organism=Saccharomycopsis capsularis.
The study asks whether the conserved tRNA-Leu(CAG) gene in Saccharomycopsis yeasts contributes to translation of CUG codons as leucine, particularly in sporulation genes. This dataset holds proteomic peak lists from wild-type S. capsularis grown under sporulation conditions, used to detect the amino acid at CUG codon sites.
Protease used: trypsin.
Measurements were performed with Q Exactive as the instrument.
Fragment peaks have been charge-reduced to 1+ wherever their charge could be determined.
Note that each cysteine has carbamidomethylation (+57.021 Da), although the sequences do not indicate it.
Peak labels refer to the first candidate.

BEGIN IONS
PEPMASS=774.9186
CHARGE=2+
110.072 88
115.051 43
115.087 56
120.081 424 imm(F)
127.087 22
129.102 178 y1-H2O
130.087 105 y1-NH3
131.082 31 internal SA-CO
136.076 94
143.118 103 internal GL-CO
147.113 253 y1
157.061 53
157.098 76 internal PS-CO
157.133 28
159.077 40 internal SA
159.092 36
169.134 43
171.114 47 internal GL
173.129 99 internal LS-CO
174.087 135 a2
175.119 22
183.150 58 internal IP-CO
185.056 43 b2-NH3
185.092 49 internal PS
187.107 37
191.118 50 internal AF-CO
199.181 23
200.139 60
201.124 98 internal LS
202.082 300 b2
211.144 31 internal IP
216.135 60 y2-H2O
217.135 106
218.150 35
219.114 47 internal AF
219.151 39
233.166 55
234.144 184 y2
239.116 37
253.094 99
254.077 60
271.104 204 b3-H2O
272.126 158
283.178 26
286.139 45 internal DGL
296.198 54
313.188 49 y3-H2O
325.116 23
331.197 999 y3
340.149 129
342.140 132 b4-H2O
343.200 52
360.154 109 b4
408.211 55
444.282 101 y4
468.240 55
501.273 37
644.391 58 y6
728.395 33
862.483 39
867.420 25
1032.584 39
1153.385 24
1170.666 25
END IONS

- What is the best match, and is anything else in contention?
  #1 NSSAFDGLLSLIPSK (confidence 0.99)

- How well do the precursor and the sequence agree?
  Error +2.0 ppm vs. calculated m/z 774.9170.

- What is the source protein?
  Ribosome biosynthesis protein (DASC09_017920, A0AAV5QI44, Saccharomycopsis crataegensis), residues 12 to 26.

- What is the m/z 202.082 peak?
  The ion b2 accounts for m/z 202.082: the first 2 residues (NS), charge 1+.

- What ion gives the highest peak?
  That peak, m/z 331.197, is y3: the last 3 residues (PSK), charge 1+.